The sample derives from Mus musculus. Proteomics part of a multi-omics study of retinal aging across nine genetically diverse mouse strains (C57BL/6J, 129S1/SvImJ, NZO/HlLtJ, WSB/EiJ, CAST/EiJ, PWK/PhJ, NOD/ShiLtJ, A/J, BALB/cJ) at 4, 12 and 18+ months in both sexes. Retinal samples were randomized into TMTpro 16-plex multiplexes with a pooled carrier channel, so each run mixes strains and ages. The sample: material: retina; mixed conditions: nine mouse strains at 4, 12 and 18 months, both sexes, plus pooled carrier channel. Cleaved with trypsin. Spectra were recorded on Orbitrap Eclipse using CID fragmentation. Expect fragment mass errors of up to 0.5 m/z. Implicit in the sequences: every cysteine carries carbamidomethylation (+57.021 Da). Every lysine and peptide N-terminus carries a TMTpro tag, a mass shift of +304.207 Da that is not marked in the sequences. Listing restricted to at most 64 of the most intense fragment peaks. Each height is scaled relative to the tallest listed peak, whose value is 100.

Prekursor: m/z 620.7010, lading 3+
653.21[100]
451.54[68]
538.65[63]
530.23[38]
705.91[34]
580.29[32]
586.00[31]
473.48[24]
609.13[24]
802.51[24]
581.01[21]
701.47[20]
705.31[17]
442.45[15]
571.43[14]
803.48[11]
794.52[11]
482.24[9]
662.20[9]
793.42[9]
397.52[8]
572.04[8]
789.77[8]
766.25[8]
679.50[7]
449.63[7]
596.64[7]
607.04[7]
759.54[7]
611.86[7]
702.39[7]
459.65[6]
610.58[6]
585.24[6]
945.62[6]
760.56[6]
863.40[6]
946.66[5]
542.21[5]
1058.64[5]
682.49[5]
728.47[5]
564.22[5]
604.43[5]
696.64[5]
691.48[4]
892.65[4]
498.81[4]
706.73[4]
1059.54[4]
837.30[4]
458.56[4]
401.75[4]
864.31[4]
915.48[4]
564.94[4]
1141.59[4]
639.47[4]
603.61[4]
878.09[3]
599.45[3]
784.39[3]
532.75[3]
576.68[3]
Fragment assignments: 451.54 (y1 +K); 538.65 (y2 +S); 701.47 (y3 +Y); 802.51 (y4 +T); 458.56 (y5++ +L); 759.54 (b4); 945.62 (b5 +W); 473.48 (b5++); 1058.64 (b6 +L); 530.23 (b6++); 580.29 (b7++ +T); 662.20 (b8++ +Y); 705.31 (b9++ +S); 571.43 (b7-H2O++); 653.21 (b8-H2O++); 702.39 (y3 iso1); 803.48 (y4 iso1); 1059.54 (b6 iso1)
Top candidate: LLNNWLTYSK (confidence 0.99)
Chemical formula: C75[13C]14H140N16[15N]4O22
Calculated monoisotopic mass: 1859.0802 Da
Error: +0.5 ppm
Explained intensity: 57%
Bond coverage: 6 of 9
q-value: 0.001
From protein: Serine/threonine-protein phosphatase 1 regulatory subunit 10 (Ppp1r10, Q80W00)
Protein positions: 74-83
Residues the ladder does not order: L1-N4